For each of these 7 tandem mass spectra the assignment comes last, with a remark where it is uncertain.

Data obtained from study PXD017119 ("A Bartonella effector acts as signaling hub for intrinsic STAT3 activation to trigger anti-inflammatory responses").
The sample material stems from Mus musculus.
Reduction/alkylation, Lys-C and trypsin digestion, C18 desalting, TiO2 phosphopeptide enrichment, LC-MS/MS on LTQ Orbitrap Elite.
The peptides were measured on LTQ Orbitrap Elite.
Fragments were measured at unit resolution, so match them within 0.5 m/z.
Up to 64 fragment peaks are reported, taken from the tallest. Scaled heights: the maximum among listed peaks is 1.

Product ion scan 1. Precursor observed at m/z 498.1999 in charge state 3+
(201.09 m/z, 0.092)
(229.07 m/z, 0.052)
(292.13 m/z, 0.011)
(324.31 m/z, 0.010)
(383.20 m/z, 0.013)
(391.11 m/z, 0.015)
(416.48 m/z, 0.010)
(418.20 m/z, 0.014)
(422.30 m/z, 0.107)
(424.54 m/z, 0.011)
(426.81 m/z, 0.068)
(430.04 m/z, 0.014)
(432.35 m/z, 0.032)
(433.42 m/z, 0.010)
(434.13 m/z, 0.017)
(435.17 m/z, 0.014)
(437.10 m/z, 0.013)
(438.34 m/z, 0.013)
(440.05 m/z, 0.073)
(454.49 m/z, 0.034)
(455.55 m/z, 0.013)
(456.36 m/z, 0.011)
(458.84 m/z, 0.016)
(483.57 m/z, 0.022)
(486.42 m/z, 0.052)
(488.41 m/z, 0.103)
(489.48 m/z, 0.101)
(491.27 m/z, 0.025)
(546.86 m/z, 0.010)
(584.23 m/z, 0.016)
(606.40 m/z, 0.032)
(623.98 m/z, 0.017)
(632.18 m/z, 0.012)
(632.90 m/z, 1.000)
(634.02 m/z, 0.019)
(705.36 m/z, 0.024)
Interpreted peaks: -
Suggested sequence: unidentified

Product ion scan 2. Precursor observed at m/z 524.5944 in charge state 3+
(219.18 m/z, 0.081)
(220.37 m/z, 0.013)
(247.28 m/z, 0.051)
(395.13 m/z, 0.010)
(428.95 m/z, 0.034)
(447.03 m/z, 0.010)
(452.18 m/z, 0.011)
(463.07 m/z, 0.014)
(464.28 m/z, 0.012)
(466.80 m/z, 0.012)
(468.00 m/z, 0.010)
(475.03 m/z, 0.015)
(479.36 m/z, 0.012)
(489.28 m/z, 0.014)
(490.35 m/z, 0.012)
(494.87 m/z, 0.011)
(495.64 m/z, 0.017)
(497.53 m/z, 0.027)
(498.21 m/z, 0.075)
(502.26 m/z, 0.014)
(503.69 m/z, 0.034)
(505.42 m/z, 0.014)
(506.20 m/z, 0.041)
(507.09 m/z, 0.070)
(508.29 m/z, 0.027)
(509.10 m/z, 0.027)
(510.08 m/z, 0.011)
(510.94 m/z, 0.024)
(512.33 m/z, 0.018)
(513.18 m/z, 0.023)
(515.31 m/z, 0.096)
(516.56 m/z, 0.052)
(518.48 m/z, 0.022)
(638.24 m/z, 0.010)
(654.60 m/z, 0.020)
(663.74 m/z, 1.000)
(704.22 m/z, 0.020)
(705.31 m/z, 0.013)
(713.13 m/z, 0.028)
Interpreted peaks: 663.74: b11(2+), 713.13: y12(2+)
Suggested sequence: M[Oxidation]KS[Phospho]ILEVIVGC[Carbamidomethyl]AR [more likely than not, 80%]

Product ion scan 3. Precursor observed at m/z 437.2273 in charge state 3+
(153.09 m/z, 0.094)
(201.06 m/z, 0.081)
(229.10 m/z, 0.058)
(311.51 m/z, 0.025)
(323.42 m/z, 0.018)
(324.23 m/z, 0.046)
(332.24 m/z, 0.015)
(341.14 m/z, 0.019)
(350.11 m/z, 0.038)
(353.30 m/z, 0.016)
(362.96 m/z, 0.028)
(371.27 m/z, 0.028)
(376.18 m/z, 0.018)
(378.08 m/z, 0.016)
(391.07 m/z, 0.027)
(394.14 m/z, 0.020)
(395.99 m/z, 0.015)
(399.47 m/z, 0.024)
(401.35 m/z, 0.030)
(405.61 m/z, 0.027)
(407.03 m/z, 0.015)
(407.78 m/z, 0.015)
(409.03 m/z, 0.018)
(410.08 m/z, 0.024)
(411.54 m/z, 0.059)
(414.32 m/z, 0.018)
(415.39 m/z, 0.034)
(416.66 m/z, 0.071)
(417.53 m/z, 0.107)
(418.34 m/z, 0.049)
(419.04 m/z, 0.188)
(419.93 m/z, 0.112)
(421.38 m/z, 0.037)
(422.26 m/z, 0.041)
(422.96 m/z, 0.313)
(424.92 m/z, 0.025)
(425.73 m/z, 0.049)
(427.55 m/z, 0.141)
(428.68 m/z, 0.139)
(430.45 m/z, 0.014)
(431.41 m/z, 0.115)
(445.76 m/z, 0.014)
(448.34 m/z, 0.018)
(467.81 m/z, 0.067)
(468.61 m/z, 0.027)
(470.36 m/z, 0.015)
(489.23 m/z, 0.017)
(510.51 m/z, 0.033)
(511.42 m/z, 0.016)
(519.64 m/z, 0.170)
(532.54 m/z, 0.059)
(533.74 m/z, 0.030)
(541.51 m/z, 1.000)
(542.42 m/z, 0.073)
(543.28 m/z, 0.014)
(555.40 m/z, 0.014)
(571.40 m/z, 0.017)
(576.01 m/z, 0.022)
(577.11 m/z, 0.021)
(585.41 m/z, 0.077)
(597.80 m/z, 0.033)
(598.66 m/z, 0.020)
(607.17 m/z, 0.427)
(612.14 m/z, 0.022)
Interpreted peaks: 431.41: parent-H2O(3+), 519.64: b10-H3PO4(2+)
Suggested sequence: M[Oxidation]LPLAKNALS[Phospho]R [highly likely, 95%]

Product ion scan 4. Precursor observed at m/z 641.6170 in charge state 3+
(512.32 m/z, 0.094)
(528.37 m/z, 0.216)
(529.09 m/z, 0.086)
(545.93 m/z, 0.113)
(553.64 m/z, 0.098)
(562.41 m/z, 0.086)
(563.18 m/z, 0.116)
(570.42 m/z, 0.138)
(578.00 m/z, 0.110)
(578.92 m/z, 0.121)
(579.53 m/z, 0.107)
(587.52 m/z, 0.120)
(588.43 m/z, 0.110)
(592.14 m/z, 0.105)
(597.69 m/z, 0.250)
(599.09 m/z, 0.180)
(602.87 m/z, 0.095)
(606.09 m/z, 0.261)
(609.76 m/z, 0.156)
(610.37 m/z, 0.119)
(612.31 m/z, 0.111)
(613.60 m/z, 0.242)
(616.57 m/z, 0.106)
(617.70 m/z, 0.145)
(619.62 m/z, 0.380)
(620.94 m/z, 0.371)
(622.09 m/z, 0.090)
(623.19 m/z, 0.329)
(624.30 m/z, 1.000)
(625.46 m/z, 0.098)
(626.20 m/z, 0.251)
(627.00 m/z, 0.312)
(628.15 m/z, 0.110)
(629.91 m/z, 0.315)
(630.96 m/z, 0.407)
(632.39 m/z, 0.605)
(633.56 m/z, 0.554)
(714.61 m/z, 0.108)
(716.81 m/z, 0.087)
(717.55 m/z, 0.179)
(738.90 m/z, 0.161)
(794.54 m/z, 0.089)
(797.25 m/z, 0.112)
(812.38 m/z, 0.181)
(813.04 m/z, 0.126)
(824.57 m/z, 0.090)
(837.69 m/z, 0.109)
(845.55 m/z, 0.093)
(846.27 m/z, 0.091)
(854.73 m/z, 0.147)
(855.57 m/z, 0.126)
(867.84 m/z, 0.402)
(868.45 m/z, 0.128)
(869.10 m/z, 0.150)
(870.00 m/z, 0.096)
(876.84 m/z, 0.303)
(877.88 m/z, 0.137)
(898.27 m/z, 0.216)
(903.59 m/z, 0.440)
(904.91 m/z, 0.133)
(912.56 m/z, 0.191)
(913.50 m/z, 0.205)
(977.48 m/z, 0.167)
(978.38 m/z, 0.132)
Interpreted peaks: 579.53: y9(2+), 845.55: b13(2+)
Suggested sequence: SLT[Phospho]LRDIVM[Oxidation]S[Phospho]SYFSK [less likely, 25%]; or S[Phospho]LTLRDIVM[Oxidation]S[Phospho]SYFSK [less likely, 20%]; or S[Phospho]LTLRDIVM[Oxidation]SSYFS[Phospho]K [less likely, 10%]; or SLT[Phospho]LRDIVM[Oxidation]SSYFS[Phospho]K [less likely, 10%]
Same sequence; the site is what is uncertain.

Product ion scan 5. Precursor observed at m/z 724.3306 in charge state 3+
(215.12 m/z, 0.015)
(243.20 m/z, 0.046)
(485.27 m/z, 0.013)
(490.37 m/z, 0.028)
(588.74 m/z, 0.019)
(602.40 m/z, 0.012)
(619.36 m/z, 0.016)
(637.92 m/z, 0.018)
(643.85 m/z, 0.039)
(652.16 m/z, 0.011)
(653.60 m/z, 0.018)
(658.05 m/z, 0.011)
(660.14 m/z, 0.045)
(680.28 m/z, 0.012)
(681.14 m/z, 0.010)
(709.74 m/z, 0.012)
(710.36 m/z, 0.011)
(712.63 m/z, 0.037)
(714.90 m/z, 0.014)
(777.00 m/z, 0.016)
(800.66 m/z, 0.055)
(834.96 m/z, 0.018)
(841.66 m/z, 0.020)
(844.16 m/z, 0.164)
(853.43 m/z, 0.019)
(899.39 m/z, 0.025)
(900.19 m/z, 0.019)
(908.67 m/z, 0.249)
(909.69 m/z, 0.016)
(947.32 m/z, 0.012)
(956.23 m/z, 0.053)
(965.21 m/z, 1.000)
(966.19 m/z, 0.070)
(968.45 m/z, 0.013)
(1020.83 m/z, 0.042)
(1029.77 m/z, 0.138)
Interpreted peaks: 243.20: b4(2+), 660.14: y5, 800.66: y13(2+), 844.16: y14(2+), 899.39: b16-H3PO4(2+), 965.21: y16(2+), 1029.77: y17(2+)
Suggested sequence: LKGWSAVKFLS[Phospho]DVS[Phospho]C[Carbamidomethyl]GTR [about even, 55%]; or LKGWSAVKFLS[Phospho]DVSC[Carbamidomethyl]GT[Phospho]R [less likely, 20%]; or LKGWS[Phospho]AVKFLSDVS[Phospho]C[Carbamidomethyl]GTR [less likely, 15%]; or LKGWS[Phospho]AVKFLSDVSC[Carbamidomethyl]GT[Phospho]R [less likely, 5%]
Same sequence; the site is what is uncertain.

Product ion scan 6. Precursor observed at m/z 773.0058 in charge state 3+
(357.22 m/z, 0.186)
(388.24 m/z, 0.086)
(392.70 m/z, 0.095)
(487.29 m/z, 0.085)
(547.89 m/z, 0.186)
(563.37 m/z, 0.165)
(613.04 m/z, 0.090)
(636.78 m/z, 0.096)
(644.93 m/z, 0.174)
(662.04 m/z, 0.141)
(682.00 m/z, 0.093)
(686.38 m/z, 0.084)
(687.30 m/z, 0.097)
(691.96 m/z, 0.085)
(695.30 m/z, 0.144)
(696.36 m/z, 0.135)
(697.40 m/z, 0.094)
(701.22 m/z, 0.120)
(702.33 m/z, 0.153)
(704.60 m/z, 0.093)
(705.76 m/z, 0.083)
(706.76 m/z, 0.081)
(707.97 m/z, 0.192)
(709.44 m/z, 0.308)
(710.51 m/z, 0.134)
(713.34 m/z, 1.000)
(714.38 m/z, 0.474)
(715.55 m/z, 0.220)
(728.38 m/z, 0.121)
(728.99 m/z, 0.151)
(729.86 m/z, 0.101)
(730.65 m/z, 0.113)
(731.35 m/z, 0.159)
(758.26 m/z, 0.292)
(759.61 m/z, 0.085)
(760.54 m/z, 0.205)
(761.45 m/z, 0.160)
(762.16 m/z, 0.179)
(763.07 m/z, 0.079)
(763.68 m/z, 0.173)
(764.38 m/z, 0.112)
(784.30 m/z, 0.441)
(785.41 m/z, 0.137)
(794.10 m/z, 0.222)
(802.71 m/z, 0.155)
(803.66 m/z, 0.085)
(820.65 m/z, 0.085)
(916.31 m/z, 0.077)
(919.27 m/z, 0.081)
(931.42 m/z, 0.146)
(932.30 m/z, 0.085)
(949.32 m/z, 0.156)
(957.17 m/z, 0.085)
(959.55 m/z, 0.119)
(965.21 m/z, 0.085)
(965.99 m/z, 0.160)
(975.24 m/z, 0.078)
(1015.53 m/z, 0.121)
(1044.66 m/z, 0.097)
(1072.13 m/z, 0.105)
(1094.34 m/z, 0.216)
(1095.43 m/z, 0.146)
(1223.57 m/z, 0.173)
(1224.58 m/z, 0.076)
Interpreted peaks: 388.24: y3, 487.29: y4, 547.89: y9(2+) or b9(2+), 563.37: b10-H3PO4(2+), 644.93: b11-H3PO4(2+), 662.04: y11(2+), 695.30: y6-H2O, 713.34: y6, 714.38: y6+i, 784.30: y7, 785.41: y7+i, 802.71: b13(2+) or b14-H3PO4(2+), 916.31: b16-H3PO4(2+), 931.42: y8, 932.30: y8+i, 1072.13: b18(2+), 1094.34: b9 or y9, 1223.57: y10 or b10
Suggested sequence: KAYS[Phospho]FC[Carbamidomethyl]GTVEYM[Oxidation]APEVVNR [more likely than not, 75%]; or KAYSFC[Carbamidomethyl]GT[Phospho]VEYM[Oxidation]APEVVNR [less likely, 10%]; or KAY[Phospho]SFC[Carbamidomethyl]GTVEYM[Oxidation]APEVVNR [less likely, 10%]
Same sequence; the site is what is uncertain.

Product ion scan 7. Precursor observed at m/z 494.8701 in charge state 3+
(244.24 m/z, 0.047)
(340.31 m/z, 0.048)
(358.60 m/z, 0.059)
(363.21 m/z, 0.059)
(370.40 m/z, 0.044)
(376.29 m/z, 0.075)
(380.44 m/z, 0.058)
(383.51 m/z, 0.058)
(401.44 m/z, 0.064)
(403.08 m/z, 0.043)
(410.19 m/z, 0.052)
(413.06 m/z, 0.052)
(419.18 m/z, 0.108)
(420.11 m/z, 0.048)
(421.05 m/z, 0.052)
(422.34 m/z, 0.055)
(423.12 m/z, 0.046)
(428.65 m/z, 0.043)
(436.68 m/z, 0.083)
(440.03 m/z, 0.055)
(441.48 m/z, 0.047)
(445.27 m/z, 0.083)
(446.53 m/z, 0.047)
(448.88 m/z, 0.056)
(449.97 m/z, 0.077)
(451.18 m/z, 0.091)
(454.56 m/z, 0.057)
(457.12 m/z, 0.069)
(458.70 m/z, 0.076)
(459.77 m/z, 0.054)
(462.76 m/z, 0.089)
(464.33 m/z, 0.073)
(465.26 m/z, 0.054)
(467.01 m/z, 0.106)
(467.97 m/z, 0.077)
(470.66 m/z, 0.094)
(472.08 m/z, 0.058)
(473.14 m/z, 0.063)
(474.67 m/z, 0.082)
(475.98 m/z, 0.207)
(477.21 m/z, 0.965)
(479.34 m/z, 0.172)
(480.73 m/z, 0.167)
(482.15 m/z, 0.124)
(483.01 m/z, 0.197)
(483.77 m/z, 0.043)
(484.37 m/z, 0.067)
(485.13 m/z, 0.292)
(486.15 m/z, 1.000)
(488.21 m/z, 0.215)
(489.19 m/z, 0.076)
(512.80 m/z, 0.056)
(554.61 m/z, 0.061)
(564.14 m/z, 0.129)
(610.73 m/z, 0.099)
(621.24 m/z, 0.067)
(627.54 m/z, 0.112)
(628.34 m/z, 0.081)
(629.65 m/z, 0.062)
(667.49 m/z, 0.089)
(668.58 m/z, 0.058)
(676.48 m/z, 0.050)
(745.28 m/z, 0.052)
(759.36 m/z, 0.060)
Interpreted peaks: 477.21: b8-H2O(2+), 486.15: b8(2+), 627.54: y10(2+)
Suggested sequence: KTS[Phospho]LADM[Oxidation]QPT[Phospho]SK [less likely, 30%]; or KTS[Phospho]LADM[Oxidation]QPTS[Phospho]K [less likely, 25%]; or KT[Phospho]SLADM[Oxidation]QPT[Phospho]SK [less likely, 15%]; or KT[Phospho]SLADM[Oxidation]QPTS[Phospho]K [less likely, 10%]
Same sequence; the site is what is uncertain.